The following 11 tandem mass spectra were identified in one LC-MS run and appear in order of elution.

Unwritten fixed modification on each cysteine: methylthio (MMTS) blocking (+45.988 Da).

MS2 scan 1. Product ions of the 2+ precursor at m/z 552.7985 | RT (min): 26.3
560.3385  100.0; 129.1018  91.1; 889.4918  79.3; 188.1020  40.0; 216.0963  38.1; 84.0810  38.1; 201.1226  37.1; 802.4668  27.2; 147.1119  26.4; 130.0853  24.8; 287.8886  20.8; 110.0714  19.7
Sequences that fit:
#1 NTSLEPSTKK | highly likely
Stretches of unproven order: N1-T2, L4-E5, P6-K9
Ions assigned:
mz,ion
84.0810,Imm-K-NH3
129.1018,y1-H2O
130.0853,y1-NH3
147.1119,y1
188.1020,a2
201.1226,internal-SL
216.0963,b2
560.3385,y5
802.4668,y7
889.4918,y8

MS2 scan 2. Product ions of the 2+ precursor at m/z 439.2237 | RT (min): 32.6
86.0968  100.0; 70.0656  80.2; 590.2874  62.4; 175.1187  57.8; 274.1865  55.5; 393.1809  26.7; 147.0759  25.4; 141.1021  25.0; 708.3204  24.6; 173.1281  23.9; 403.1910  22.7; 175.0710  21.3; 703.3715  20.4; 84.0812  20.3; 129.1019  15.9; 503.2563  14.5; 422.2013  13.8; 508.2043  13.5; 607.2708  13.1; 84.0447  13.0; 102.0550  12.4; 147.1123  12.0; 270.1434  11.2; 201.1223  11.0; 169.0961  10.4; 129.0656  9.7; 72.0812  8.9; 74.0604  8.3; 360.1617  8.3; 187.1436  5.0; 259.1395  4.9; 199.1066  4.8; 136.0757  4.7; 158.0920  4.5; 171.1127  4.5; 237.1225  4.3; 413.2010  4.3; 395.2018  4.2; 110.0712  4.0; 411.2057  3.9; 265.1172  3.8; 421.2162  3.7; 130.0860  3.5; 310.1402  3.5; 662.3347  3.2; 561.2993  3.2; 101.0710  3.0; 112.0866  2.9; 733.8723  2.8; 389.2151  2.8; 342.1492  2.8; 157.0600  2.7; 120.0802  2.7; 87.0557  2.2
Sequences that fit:
#1 SSLSNDVR | almost certain
Stretches of unproven order: none
Ions assigned:
mz,ion
72.0812,Imm-V
86.0968,Imm-L/I
87.0557,Imm-N
112.0866,Imm-R-NH3
147.0759,a2
157.0600,b2-H2O
158.0920,y1-NH3
173.1281,internal-SL-CO
175.0710,b2
175.1187,y1
201.1223,internal-SL
270.1434,b3-H2O
274.1865,y2
389.2151,y3
503.2563,y4
590.2874,y5
703.3715,y6

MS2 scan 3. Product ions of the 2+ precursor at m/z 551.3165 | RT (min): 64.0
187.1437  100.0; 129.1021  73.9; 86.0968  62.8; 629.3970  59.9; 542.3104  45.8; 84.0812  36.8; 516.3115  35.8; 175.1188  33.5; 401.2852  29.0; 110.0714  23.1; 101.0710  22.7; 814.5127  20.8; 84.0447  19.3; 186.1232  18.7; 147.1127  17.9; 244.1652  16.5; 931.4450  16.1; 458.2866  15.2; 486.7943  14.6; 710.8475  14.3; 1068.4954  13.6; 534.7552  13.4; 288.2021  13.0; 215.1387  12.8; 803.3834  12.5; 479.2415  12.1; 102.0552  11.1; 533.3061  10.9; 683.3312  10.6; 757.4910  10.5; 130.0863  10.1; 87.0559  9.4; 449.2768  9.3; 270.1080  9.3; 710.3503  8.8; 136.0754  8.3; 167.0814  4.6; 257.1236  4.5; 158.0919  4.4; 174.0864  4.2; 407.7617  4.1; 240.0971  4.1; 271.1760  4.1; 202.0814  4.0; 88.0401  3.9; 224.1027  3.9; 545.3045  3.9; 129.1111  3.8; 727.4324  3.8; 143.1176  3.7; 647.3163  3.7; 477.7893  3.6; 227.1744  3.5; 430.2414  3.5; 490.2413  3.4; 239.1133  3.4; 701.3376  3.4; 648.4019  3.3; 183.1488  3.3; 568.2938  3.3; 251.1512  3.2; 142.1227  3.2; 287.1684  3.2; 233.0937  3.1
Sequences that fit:
#1 EGTGKLDIIR | almost certain
Stretches of unproven order: none
Ions assigned:
mz,ion
84.0447,Imm-E-H2O
84.0812,Imm-K-NH3
86.0968,Imm-L/I
88.0401,Imm-D
102.0552,a1
158.0919,y1-NH3
175.1188,y1
186.1232,internal-GK
227.1744,internal-II
270.1080,b3-H2O
271.1760,y2-NH3
287.1684,internal-TGK
288.2021,y2
401.2852,y3
407.7617,y7++
449.2768,y8-H2O++
458.2866,y8++
477.7893,y9-H2O++
486.7943,y9++
516.3115,y4
542.3104,precursor-H2O++
629.3970,y5
683.3312,b7-H2O
701.3376,b7
757.4910,y6
814.5127,y7

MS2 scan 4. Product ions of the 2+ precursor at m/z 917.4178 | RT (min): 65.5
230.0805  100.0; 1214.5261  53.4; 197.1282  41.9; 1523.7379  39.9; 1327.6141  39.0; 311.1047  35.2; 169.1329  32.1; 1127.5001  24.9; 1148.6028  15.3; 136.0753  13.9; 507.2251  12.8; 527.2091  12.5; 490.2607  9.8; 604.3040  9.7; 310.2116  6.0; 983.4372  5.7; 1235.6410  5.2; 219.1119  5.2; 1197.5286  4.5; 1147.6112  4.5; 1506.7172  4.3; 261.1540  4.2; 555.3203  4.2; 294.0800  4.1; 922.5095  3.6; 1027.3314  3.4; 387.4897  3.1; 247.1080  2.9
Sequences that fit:
#1 YM[Oxidation]PVISGSTYDNTQNK | almost certain
Stretches of unproven order: Y1-M2, P3-V4, G7-S8, T9-D11, T13-Q14, N15-K16
Ions assigned:
mz,ion
136.0753,Imm-Y
169.1329,internal-PV-CO
197.1282,internal-PV
247.1080,b2-CH4SO
261.1540,y2
310.2116,internal-PVI
311.1047,b2
490.2607,y4
507.2251,b4
604.3040,y5
983.4372,y8
1127.5001,y10
1214.5261,y11
1327.6141,y12
1506.7172,y14-NH3
1523.7379,y14

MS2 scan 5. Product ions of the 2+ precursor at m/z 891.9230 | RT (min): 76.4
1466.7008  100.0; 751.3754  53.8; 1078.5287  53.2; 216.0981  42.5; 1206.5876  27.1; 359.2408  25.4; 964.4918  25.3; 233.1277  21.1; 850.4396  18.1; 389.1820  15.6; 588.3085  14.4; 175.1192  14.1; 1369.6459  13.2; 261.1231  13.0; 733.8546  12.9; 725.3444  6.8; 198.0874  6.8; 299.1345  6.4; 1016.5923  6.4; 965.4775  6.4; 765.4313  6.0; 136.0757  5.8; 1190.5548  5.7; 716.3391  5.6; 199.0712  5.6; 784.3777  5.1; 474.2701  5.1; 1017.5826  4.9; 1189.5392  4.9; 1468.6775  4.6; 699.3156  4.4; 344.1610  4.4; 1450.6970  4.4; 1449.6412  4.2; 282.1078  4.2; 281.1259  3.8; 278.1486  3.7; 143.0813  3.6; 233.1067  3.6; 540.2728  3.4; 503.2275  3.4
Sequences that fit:
#1 NTTPYQNNVYNDAIR | almost certain
Stretches of unproven order: N1-T2, A13-I14
Ions assigned:
mz,ion
136.0757,Imm-Y
175.1192,y1
198.0874,b2-H2O
199.0712,b2-NH3
216.0981,b2
233.1277,internal-PY-CO
261.1231,internal-PY
299.1345,b3-H2O
359.2408,y3
389.1820,internal-PYQ
474.2701,y4
503.2275,internal-PYQN
588.3085,y5
716.3391,internal-PYQNNV
725.3444,y12-NH3++
733.8546,y12++
751.3754,y6
784.3777,y13++
850.4396,y7
964.4918,y8
1078.5287,y9
1206.5876,y10
1369.6459,y11
1466.7008,y12

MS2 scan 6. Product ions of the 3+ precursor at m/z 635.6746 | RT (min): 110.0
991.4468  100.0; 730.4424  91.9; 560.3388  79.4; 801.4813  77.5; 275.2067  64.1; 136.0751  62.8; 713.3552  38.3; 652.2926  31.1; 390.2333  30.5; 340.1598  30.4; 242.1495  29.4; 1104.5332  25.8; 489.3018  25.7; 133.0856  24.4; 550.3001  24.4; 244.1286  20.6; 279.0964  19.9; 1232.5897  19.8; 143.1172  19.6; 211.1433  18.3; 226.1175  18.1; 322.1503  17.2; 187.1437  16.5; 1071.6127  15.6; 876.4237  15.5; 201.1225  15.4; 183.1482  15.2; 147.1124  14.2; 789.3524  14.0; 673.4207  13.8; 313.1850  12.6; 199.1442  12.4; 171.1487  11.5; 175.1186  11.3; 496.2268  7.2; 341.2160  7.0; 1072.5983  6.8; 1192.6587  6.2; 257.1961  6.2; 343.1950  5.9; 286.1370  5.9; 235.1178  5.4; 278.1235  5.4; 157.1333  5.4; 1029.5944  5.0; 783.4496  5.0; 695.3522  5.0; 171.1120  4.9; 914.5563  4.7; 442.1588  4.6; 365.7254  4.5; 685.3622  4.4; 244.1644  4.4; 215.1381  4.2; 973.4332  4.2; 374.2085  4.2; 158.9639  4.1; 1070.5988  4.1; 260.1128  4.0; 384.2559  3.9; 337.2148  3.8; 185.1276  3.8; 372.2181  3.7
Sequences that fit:
#1 TTHPLYYDIAGIAVDKK | almost certain
Stretches of unproven order: T1-H3, P4-L5
Ions assigned:
mz,ion
136.0751,Imm-Y
143.1172,internal-GI-CO
147.1124,y1
157.1333,internal-IA-CO
171.1120,internal-GI
183.1482,internal-PL-CO
185.1276,internal-IA
211.1433,internal-PL
235.1178,internal-HP
242.1495,internal-IAG
244.1286,internal-DK
257.1961,y2-H2O
275.2067,y2
279.0964,internal-YD
286.1370,internal-AVD
313.1850,internal-AGIA
322.1503,b3-H2O
337.2148,y6++
340.1598,b3
341.2160,internal-GIAV
343.1950,internal-VDK
365.7254,y7++
374.2085,internal-PLY
390.2333,y3
442.1588,internal-YYD
489.3018,y4
496.2268,b8++
550.3001,b5
560.3388,y5
652.2926,internal-PLYYD
673.4207,y6
685.3622,a6
695.3522,b6-H2O
713.3552,b6
730.4424,y7
801.4813,y8
876.4237,b7
914.5563,y9
973.4332,b8-H2O
991.4468,b8
1029.5944,y10
1104.5332,b9
1192.6587,y11
1232.5897,b11

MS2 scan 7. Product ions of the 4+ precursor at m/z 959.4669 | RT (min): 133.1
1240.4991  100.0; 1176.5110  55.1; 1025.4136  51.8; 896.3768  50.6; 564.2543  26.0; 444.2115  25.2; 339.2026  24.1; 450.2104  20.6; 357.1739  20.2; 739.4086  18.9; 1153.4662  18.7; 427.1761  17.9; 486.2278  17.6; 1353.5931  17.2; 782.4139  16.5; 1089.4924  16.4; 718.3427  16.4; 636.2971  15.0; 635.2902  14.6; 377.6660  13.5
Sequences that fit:
#1 LNESPLQGTNKPGISEAFISNVNAISQENM[Oxidation]ANM[Oxidation]QR | highly likely
Stretches of unproven order: L1-E3, P5-Q7, G8-A24, N29-M30, M33-R35
Ions assigned:
mz,ion
339.2026,internal-PLQ
357.1739,b3
427.1761,b4-NH3
444.2115,b4
450.2104,y3
564.2543,y4
635.2902,y5
782.4139,b7
896.3768,y7
1025.4136,y8
1153.4662,y9
1176.5110,y10-CH4SO
1240.4991,y10
1353.5931,y11

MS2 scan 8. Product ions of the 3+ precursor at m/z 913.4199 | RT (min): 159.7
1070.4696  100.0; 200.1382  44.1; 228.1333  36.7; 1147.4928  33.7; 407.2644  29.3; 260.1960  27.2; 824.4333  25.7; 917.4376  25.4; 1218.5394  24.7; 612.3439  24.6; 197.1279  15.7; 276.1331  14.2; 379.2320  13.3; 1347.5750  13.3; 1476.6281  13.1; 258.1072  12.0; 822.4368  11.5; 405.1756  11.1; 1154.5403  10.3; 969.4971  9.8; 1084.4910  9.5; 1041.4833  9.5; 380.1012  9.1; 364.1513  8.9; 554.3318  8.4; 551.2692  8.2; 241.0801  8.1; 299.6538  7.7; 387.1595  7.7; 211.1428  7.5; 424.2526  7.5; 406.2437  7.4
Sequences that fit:
#1 QVPVISESFFQEEADDSM[Oxidation]EFFIK | highly likely
Stretches of unproven order: Q1-V2, P3-V4, I5-Q11, S17-E19, I22-K23
Ions assigned:
mz,ion
197.1279,internal-VP
200.1382,a2
228.1333,b2
258.1072,internal-QE
260.1960,y2
276.1331,internal-FQ
364.1513,internal-ESF
405.1756,internal-FQE
406.2437,b4-H2O
407.2644,y3
424.2526,b4
554.3318,y4
822.4368,b8-H2O
917.4376,y7
969.4971,b9-H2O
1147.4928,y9
1154.5403,y10-CH4SO
1218.5394,y10
1347.5750,y11
1476.6281,y12

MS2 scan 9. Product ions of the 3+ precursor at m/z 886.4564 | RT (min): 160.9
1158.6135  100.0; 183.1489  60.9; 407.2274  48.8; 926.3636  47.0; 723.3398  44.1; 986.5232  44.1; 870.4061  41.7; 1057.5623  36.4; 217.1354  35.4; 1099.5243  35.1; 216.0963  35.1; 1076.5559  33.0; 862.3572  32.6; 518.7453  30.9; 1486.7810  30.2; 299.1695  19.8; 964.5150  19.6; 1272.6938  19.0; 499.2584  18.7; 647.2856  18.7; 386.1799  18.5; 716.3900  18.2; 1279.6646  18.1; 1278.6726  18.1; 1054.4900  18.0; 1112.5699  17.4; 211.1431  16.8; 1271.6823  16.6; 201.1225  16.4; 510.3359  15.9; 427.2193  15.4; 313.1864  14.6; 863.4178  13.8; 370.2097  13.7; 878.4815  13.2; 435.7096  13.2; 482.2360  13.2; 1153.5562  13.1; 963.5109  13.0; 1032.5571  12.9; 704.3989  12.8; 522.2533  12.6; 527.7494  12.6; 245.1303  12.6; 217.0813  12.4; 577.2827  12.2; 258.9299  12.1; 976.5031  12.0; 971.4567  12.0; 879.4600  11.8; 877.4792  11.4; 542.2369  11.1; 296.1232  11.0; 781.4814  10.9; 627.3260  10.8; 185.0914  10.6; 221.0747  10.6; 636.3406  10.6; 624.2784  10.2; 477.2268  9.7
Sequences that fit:
#1 AAAHSADVFTTVSQITAFEAEHLLK | highly likely
Stretches of unproven order: A1-D7, T11-V12, S13-Q14, F18-E21, H22-K25
Ions assigned:
mz,ion
435.7096,b9++
477.2268,b10-H2O++
510.3359,y4
527.7494,b11-H2O++
577.2827,b12-H2O++
624.2784,b7
636.3406,y11++
723.3398,b8
870.4061,b9
971.4567,b10
986.5232,y8
1054.4900,b11-H2O
1057.5623,y9
1153.5562,b12-H2O
1158.6135,y10
1271.6823,y11
1272.6938,y11 iso1
1486.7810,y13

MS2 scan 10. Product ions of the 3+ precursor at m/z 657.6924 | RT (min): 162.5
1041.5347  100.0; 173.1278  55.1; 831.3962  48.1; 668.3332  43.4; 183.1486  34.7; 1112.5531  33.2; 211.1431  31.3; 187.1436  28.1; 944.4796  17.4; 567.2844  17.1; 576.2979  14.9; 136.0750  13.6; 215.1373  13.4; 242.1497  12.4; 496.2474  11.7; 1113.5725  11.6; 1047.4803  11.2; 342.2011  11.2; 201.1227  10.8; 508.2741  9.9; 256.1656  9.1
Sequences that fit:
#1 FSDLLLQIPLYTAYSAR | highly likely
Stretches of unproven order: F1-L5, L6-I8, Y14-R17
Ions assigned:
mz,ion
136.0750,Imm-Y
183.1486,internal-IP-CO
211.1431,internal-IP
242.1497,internal-LQ
342.2011,internal-DLL
496.2474,y4
567.2844,y5
576.2979,b5
668.3332,y6
831.3962,y7
944.4796,y8
1041.5347,y9

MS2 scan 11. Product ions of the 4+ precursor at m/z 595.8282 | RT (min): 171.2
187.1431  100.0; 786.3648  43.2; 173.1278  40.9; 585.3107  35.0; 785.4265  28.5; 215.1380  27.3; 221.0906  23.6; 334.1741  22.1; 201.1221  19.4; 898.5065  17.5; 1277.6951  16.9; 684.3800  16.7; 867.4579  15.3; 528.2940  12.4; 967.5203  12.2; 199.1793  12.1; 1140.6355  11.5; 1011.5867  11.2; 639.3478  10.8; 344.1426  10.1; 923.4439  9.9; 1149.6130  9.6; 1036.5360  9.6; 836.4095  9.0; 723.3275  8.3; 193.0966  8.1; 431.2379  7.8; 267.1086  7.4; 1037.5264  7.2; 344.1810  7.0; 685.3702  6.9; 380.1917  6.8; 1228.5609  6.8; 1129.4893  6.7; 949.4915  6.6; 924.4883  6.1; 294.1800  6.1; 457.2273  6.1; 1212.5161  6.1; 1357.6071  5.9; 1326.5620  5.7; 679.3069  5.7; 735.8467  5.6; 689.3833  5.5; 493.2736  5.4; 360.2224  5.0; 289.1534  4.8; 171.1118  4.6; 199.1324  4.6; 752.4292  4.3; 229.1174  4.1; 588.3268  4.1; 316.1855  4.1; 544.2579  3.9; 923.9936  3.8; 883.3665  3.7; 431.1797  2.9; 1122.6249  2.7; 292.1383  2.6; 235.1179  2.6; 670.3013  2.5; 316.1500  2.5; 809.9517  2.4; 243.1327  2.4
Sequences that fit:
#1 YGILSIDDLIHEIITVGPHFK | almost certain
Stretches of unproven order: Y1-G2, F20-K21
Ions assigned:
mz,ion
193.0966,a2
221.0906,b2
292.1383,internal-GPH
294.1800,y2
316.1500,internal-SID
334.1741,b3
344.1426,internal-IDD
380.1917,internal-IHE
431.2379,y3
457.2273,internal-IDDL
493.2736,internal-LIHE
528.2940,y4
585.3107,y5
639.3478,y11++
684.3800,y6
752.4292,y13++
785.4265,y7
809.9517,y14++
867.4579,y15++
898.5065,y8
923.9936,y16++
924.4883,y16++ iso1
967.5203,y17++
1011.5867,y9
1122.6249,y10-H2O
1140.6355,y10
1277.6951,y11

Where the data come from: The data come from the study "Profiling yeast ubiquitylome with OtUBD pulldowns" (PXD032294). This sample is of Saccharomyces cerevisiae origin. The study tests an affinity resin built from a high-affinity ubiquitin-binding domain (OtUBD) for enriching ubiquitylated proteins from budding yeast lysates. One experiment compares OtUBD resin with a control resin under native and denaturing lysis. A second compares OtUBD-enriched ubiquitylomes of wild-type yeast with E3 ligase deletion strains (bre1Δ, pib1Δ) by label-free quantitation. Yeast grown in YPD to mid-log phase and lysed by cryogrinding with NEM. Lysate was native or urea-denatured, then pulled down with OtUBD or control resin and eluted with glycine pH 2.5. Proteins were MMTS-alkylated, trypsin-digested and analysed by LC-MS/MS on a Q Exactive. Experimental condition: material: whole cell lysate, affinity pulldown eluate; medium: YPD; time: mid-exponential phase. Proteolysis: trypsin. Data acquired on Q Exactive.